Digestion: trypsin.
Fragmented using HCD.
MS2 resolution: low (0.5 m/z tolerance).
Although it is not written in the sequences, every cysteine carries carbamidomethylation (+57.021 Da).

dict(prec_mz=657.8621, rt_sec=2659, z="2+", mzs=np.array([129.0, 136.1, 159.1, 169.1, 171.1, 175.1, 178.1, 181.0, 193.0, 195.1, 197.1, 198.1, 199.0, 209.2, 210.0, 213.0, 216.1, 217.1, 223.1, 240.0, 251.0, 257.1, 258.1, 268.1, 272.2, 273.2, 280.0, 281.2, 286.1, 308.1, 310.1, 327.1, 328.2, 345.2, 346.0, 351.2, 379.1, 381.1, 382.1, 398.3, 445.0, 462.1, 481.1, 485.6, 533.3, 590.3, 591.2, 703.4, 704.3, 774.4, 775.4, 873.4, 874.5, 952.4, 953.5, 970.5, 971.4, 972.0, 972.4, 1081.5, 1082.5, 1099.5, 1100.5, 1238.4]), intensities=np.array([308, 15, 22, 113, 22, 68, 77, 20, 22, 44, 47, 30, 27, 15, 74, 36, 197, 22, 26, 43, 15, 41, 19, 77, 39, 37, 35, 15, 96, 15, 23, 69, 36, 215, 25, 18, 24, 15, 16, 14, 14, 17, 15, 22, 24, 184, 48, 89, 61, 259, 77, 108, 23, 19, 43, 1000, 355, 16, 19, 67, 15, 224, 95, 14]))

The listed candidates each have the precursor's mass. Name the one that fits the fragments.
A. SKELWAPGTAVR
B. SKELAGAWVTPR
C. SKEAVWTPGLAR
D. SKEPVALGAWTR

D

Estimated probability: 0.99
Assigned peaks: immonium W at 159.1, y1 at 175.1, b2 at 216.1, b3-H2O at 327.1, b3 at 345.2, y4 at 533.3, y5 at 590.3, y5 M+1 at 591.2, y6 at 703.4, y7 at 774.4, y7 M+1 at 775.4, y8 at 873.4, y8 M+1 at 874.5, y9-NH3 at 953.5, y9 at 970.5, y9 M+1 at 971.4, y10-H2O at 1081.5, y10 at 1099.5, y10 M+1 at 1100.5